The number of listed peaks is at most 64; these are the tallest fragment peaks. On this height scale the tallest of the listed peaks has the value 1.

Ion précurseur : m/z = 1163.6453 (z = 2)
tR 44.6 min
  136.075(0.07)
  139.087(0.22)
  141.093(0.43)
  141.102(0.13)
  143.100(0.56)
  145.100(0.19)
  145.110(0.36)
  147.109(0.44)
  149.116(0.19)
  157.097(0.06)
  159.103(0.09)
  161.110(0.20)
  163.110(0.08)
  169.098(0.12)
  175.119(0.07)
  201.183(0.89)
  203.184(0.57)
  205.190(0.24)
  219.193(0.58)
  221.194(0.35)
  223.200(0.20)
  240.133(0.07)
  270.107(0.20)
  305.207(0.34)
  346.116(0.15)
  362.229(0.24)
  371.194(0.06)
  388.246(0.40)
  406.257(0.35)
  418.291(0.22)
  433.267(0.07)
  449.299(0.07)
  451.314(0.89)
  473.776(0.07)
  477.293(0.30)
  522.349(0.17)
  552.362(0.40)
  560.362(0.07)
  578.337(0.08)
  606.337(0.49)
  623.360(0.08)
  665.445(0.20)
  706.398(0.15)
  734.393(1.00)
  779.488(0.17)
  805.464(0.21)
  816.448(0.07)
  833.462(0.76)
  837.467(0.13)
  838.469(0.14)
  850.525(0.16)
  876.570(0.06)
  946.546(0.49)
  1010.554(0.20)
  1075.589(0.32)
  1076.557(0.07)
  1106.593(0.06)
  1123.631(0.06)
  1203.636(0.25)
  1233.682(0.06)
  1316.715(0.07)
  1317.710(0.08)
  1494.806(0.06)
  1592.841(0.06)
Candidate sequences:
1) (itraq8)-TAEQVIEQLC(cam)ANLTK(itraq8) 0.99
Cleavages seen: 14 of 14 | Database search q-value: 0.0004 | From protein: Periplasmic protein (MAE_02320, B0JM37) | Organism: Microcystis aeruginosa
Peak identities: int C(cam)AN = 346.116, b1 = 406.257, a2 = 449.299, y1 = 451.314, b2 = 477.293, y2 = 552.362, a3 = 578.337, b3 = 606.337, y3 = 665.445, a4 = 706.398, b4 = 734.393, y4 = 779.488, a5 = 805.464, b5 = 833.462, y5 = 850.525, b6 = 946.546, y6 = 1010.554, b7 = 1075.589, y7 = 1123.631, b8 = 1203.636, y8-H2O = 1233.682, b9 = 1316.715, b9 iso1 = 1317.710

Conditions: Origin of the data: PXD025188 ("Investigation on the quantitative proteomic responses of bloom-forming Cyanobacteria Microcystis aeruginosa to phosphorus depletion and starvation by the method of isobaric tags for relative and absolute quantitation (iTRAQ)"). The sample was prepared from Microcystis aeruginosa. The proteins underwent trypsin digestion. Acquisition: HCD on Q Exactive HF.